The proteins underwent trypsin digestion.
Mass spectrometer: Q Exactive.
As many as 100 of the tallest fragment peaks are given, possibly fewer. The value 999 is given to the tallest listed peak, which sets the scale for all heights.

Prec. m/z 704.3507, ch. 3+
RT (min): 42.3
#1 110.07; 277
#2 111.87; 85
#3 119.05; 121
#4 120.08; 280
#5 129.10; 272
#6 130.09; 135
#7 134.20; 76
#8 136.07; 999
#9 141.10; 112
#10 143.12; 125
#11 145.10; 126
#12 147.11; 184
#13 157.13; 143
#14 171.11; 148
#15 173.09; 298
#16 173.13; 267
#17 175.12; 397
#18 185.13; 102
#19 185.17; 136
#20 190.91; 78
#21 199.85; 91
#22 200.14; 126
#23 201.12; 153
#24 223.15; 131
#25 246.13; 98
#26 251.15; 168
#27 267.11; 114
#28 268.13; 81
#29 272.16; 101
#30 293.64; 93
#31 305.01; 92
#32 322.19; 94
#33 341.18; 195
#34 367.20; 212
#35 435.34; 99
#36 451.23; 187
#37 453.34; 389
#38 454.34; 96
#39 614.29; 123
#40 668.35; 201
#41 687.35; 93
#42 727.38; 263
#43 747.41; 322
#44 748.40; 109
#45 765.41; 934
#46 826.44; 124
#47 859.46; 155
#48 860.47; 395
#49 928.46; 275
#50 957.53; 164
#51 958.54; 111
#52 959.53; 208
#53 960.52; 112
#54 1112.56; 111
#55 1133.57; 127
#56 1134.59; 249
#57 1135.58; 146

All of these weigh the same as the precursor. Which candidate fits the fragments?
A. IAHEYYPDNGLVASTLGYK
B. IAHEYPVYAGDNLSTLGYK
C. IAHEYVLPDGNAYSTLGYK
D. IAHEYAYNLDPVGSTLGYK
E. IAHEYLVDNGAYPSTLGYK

E, that is, IAHEYLVDNGAYPSTLGYK.

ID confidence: 0.99
Fragment matches:
ion	m/z
imm(H)	110.07
y1-H2O	129.10
y1-NH3	130.09
imm(Y)	136.07
int(LG-CO)	143.12
y1	147.11
a2	157.13
int(LG)	171.11
b2	185.13
int(HE)	267.11
int(TLG)	272.16
b3	322.19
y3	367.20
b4	451.23
b5	614.29
b6	727.38
y7-H2O	747.41
y7-NH3	748.40
y7	765.41
b7	826.44
y8	928.46